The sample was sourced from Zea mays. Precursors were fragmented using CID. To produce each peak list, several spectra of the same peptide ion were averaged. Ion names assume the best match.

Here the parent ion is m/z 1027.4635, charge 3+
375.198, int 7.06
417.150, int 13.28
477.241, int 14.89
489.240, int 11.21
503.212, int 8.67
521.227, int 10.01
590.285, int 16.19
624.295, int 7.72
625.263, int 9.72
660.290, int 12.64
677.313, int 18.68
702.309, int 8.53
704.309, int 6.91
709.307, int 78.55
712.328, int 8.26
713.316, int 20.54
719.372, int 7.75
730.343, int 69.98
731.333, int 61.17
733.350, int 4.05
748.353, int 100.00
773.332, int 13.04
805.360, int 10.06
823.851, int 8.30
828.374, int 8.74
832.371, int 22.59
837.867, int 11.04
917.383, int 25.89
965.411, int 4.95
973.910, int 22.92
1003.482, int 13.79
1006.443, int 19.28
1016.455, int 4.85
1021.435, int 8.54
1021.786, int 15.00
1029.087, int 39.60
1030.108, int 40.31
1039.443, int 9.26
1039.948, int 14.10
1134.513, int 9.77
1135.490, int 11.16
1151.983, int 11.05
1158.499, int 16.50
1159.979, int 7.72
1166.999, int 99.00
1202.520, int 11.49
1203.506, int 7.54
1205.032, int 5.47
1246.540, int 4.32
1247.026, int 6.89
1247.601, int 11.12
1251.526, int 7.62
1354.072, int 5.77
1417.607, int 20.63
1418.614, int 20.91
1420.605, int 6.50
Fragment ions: y4 = 477.241, y6 +LE = 719.372, y9 +N(deam)GD = 1006.443, y10 +E = 1135.490, y11^2 +N = 625.263, y13 +PA = 1417.607, y13^2 = 709.307, y14^2 +Q = 773.332, y16^2 +C(cam)Q = 917.383, y17^2 +I = 973.910, y18^2 +M = 1039.443, y21^2 +PGT = 1166.999, y22^2 +A = 1202.520, b3 +NIF = 375.198, b4 +N = 489.240, b5 +T = 590.285, b6 +S = 677.313, b7 +A = 748.353, b10 +PGT = 1003.482, b11 +M = 1134.513, b12 +I = 1247.601, y17-17^2 = 965.411, y21-17^2 = 1158.499, y26-17^2 = 1418.614, b6-17 = 660.290, b7-18 = 730.343, b7-17 = 731.333, b8-17 = 828.374, parent-18^3 = 1021.435, parent-17^3 = 1021.786, C(cam)QQ internal = 417.150, y18^2 M+1 = 1039.948
Rank 1: NIFNTSAPGTMIC(cam)QQPANEN(deam)GDLEAC(cam)VK - confident, 99%
Formula: C127H202N36O47S3
Source protein: Bifunctional aspartokinase/homoserine dehydrogenase 1, chloroplastic (AKHSDH1, P49079)
Location: 376-403
Residues the ladder does not order: N1-F3, P8-T10, C13-Q14, P16-A17, N20-D22, L23-E24, A25-K28